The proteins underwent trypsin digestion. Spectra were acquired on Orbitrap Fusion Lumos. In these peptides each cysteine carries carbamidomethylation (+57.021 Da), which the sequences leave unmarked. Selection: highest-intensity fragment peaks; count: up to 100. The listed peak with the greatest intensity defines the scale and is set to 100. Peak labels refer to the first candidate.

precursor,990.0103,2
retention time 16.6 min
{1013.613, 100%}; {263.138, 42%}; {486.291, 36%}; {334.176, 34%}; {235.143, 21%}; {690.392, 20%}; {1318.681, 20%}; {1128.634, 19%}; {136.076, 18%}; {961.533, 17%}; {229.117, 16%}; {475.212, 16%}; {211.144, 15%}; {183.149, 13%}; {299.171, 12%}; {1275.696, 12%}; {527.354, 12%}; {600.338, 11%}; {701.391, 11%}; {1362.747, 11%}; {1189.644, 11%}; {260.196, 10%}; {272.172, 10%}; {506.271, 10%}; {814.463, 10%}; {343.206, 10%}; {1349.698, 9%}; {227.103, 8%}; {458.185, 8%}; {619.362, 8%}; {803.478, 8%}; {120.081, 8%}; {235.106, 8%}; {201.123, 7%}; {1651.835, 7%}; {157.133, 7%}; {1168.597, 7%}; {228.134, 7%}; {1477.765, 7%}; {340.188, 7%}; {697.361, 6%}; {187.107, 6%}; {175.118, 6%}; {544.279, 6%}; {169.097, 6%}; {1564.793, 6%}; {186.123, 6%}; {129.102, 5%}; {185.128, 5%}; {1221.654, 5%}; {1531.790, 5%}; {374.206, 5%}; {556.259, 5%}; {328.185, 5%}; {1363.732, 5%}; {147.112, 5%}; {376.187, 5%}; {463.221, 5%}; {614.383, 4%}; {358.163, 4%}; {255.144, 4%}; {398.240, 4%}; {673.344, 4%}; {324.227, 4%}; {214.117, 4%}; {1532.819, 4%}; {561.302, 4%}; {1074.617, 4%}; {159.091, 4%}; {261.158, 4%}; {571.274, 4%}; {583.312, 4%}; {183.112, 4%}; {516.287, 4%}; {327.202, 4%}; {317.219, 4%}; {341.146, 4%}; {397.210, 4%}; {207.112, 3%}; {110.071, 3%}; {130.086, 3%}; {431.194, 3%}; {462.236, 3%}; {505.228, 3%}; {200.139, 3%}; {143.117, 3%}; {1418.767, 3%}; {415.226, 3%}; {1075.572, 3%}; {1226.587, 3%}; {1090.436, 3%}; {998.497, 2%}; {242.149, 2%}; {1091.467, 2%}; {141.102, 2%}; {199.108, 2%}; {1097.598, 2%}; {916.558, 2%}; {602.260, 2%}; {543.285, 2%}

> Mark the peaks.
* 175.12 = y1
* 272.17 = y2
* 343.21 = y3
* 506.27 = y4
* 619.36 = y5
* 690.39 = y6
* 803.48 = y7
* 916.56 = y8
* 1013.61 = y9
* 1128.63 = y10
* 1275.70 = y11
* 1362.75 = y12
* 1477.77 = y13
* 1564.79 = y14
* 1651.84 = y15
* 229.12 = b2
* 328.19 = b3
* 255.14 = y2-NH3
* 397.21 = b4-H2O
* 201.12 = a2
* 324.23 = internal PLL
* 120.08 = immonium F
* 136.08 = immonium Y

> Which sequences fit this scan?
LDVSSDSFDPLLALYAPR
Confidence: 99%
Alternatives: nothing close

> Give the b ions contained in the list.
b2 and b3.